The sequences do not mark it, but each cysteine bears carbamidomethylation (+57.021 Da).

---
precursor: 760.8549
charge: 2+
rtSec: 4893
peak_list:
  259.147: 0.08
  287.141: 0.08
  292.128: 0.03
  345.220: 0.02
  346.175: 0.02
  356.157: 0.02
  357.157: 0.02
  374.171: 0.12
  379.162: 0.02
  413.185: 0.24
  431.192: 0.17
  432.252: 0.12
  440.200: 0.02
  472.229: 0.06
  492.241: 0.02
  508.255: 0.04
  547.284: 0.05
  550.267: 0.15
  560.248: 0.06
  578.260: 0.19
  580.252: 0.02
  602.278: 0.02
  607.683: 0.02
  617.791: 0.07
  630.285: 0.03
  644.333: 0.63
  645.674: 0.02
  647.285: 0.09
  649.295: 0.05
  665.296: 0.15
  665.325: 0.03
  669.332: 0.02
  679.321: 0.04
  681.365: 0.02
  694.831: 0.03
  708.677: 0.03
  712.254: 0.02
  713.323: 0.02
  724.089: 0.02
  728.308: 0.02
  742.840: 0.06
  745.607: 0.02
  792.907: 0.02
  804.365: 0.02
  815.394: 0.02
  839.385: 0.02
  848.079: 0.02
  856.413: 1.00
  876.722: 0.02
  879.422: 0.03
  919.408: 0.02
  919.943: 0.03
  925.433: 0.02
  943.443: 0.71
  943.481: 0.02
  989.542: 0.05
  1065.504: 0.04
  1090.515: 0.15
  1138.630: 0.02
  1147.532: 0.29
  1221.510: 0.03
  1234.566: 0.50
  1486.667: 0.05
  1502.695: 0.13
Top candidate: (ac)-MLSGFSPDPDSLGR
Reliability: 99%
PTMs: acetylation on the N-terminus | Chemical formula: C65H101N17O23S | Calculated mass: 1519.6977 Da | Precursor error: -1.6 ppm | Bond coverage: 9 of 13
Peak assignments: 345.220 -> y3 | 432.252 -> y4 | 547.284 -> y5 | 644.333 -> y6 | 856.413 -> y8 | 943.443 -> y9 | 472.229 -> y9 2+ | 1090.515 -> y10 | 1147.532 -> y11 | 1234.566 -> y12 | 617.791 -> y12 2+ | 287.141 -> b2 | 374.171 -> b3 | 431.192 -> b4 | 578.260 -> b5 | 665.296 -> b6 | 839.385 -> y8-NH3 | 925.433 -> y9-H2O | 665.325 -> y13-H2O 2+ | 413.185 -> b4-H2O | 560.248 -> b5-H2O | 647.285 -> b6-H2O | 259.147 -> a2 | 346.175 -> a3 | 550.267 -> a5 | 292.128 -> internal-SGF | 379.162 -> internal-SGFS

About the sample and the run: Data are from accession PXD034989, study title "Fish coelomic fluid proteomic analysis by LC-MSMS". The proteins were cleaved with trypsin. For these measurements the instrument was timsTOF Pro.